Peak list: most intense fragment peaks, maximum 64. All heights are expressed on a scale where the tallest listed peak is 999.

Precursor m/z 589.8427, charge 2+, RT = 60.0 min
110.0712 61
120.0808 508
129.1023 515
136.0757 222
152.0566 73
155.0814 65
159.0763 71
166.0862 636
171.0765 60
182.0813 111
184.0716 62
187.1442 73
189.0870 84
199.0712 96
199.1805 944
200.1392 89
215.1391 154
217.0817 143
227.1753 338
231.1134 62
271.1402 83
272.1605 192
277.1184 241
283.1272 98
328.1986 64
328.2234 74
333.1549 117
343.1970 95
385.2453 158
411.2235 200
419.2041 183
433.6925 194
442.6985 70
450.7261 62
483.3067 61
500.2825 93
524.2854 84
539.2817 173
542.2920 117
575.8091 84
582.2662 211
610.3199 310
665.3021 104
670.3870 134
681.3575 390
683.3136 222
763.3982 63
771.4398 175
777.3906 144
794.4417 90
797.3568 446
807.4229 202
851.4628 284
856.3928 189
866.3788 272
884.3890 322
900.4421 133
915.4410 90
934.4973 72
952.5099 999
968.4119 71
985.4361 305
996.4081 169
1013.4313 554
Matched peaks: 182.0813 y(1)+, 283.1272 y(2)+, 411.2235 y(3)+, 539.2817 y(5)+, 610.3199 y(6)+, 681.3575 y(7)+, 794.4417 y(8)+, 851.4628 y(9)+, 952.5099 y(10)+, 227.1753 b(2)+, 328.2234 b(3)+, 385.2453 b(4)+, 934.4973 y(10)-H2O+, 199.1805 a(2)+, 271.1402 int(AAGA), 272.1605 int(ITG), 328.1986 int(AGAK), 343.1970 int(TGLA), 136.0757 Y immonium
Putative peptide: LITGLAAGAKTY [confident]
Modifications: none | Elemental formula: C54H91N13O16 | Calculated monoisotopic mass: 1177.6707 Da | Mass error: +0.1 ppm | Bond coverage: 9 of 11 | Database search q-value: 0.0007 | Order not fixed by the main ion series: G8-A9

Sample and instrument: The sample analysed here came from Homo sapiens. Sample conditions: extract: HLA-I bound peptides (immunoprecipitation). No protease was added before measurement. The peptide ions were fragmented by HCD; the mass spectrometer was Orbitrap Fusion Lumos.